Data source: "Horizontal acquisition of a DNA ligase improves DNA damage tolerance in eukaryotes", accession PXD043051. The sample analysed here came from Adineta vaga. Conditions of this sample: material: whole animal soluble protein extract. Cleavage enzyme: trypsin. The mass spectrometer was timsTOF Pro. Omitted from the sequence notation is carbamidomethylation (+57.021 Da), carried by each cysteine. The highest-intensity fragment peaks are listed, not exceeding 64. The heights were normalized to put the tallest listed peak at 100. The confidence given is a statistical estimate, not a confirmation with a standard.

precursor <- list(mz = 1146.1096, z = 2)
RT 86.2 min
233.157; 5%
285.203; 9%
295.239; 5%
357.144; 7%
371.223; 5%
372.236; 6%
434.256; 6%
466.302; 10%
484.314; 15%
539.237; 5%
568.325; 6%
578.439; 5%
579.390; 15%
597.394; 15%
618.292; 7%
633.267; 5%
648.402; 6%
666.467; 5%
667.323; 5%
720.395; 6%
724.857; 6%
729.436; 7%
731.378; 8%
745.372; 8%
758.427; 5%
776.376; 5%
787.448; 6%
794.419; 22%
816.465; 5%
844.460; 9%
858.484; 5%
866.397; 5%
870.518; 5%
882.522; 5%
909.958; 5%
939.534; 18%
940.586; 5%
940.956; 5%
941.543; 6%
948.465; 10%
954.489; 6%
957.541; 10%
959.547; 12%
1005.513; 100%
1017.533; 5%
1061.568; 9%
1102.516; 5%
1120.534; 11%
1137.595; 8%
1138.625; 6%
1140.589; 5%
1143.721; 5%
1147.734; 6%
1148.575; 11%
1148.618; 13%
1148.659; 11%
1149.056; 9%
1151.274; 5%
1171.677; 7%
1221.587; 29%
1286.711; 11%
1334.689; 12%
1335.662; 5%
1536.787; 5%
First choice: GLLISLCSLLTDPNPEHGLNK
Confidence: fairly high
Mods: only the fixed ones
Elemental formula: C100H167N27O32S
Bonds covered: 9 of 20
Measured neutral mass: 2290.205 Da
Order not fixed by the main ion series: G1-S5, C7-S8, P13-N14, P15-E16, H17-K21
Identified fragments:
233.157; 5% [?]
285.203; 9% [?]
295.239; 5% [?]
357.144; 7% [?]
371.223; 5% [?]
372.236; 6% [?]
434.256; 6% [?]
466.302; 10% [b5-H2O+]
484.314; 15% [b5+]
539.237; 5% [?]
568.325; 6% [y5+]
578.439; 5% [?]
579.390; 15% [b6-H2O+]
597.394; 15% [b6+]
618.292; 7% [?]
633.267; 5% [?]
648.402; 6% [?]
666.467; 5% [?]
667.323; 5% [?]
720.395; 6% [?]
724.857; 6% [?]
729.436; 7% [?]
731.378; 8% [?]
745.372; 8% [?]
758.427; 5% [?]
776.376; 5% [?]
787.448; 6% [?]
794.419; 22% [y7+]
816.465; 5% [a8+]
844.460; 9% [b8+]
858.484; 5% [?]
866.397; 5% [?]
870.518; 5% [?]
882.522; 5% [?]
909.958; 5% [?]
939.534; 18% [b9-H2O+]
940.586; 5% [?]
940.956; 5% [?]
941.543; 6% [?]
948.465; 10% [?]
954.489; 6% [?]
957.541; 10% [b9+]
959.547; 12% [?]
1005.513; 100% [y9+]
1017.533; 5% [?]
1061.568; 9% [?]
1102.516; 5% [y10-H2O+]
1120.534; 11% [y10+]
1137.595; 8% [parent-NH3++]
1138.625; 6% [?]
1140.589; 5% [?]
1143.721; 5% [?]
1147.734; 6% [?]
1148.575; 11% [?]
1148.618; 13% [?]
1148.659; 11% [?]
1149.056; 9% [?]
1151.274; 5% [?]
1171.677; 7% [b11+]
1221.587; 29% [y11+]
1286.711; 11% [b12+]
1334.689; 12% [y12+]
1335.662; 5% [?]
1536.787; 5% [?]